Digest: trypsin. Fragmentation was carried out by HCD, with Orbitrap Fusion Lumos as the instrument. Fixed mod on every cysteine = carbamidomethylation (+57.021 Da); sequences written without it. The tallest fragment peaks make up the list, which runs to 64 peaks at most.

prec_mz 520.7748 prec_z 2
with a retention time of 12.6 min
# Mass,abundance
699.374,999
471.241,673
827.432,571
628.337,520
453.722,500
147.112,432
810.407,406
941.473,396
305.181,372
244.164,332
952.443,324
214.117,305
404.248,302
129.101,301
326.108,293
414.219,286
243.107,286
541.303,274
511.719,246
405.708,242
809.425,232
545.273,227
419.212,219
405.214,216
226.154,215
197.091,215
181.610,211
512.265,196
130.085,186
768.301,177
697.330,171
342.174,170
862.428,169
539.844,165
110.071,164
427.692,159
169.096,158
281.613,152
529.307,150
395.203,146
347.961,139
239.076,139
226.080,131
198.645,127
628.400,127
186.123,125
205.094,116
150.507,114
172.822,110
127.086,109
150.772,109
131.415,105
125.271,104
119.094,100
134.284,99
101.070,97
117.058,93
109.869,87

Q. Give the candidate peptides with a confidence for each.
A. VNQASHVSAK 99%

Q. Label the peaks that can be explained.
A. y(7)+ at 699.374, y(9)++ at 471.241, y(8)+ at 827.432, y(6)+ at 628.337, y(1)+ at 147.112, y(8)-NH3+ at 810.407, y(9)+ at 941.473, y(3)+ at 305.181, b(2)+ at 214.117, y(4)+ at 404.248, y(1)-H2O+ at 129.101, y(8)++ at 414.219, internal NQ at 243.107, y(5)+ at 541.303, y(8)-NH3++ at 405.708, y(8)-H2O+ at 809.425, y(8)-H2O++ at 405.214, b(2)-NH3+ at 197.091, precursor-NH3++ at 512.265, y(1)-NH3+ at 130.085, b(3)+ at 342.174, H immonium at 110.071, b(4)-H2O+ at 395.203, a(2)+ at 186.123, Q immonium at 101.070

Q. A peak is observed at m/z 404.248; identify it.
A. The ion at m/z 404.248 is y(4)+, corresponding to the last 4 residues (VSAK), charge 1+.

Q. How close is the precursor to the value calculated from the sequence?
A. Calc. m/z 520.7778, error -5.8 ppm.

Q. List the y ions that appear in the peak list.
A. y1, y3, y4, y5, y6, y7, y8 and y9.